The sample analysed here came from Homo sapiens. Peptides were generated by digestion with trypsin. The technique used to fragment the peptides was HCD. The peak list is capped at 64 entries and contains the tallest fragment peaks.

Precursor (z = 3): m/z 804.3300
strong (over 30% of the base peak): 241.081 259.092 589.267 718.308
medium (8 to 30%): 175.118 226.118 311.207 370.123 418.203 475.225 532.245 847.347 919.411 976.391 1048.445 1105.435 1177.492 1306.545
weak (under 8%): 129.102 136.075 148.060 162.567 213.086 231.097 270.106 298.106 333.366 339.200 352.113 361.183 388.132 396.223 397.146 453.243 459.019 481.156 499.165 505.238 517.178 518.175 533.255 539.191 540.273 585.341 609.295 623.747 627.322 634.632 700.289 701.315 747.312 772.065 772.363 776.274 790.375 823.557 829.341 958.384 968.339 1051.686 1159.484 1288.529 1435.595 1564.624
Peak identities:
y1 +R	175.118
y3 +GE	361.183
y4 +G	418.203
y5 +G	475.225
y6 +G	532.245
y7 +G	589.267
y8 +E	718.308
y9 +E	847.347
y10 +E	976.391
y11 +E	1105.435
b3 +AGP	226.118
b4 +L	339.200
b5 +G	396.223
b6 +G	453.243
b7 +S	540.273
b9 +SY	790.375
b10 +E	919.411
b11 +E	1048.445
b12 +E	1177.492
b13 +E	1306.545
b15 +EE	1564.624
y9-H2O	829.341
y10-H2O	958.384
b8-H2O	609.295
b9-H2O	772.363
b12-H2O	1159.484
b13-H2O	1288.529
a4	311.207
EE-CO internal	231.097
EE-H2O internal	241.081
EE internal	259.092
EEE-H2O internal	370.123
EEE internal	388.132
EEEE internal	517.178
immonium Y	136.075
Putative peptide: AGPLGGSSYEEEEEEEEGGGGGER - 99%
PTMs: none
Elemental formula: C96H143N27O46
Calculated mass: 2409.9681 Da
Precursor mass error: +0.0 ppm
Matched intensity: 86%
Backbone bonds with an ion: 19 of 23
Source protein: Nectin-1 (NECTIN1, Q15223)
Residues whose order the peaks leave open: A1-P3, S8-Y9, G22-E23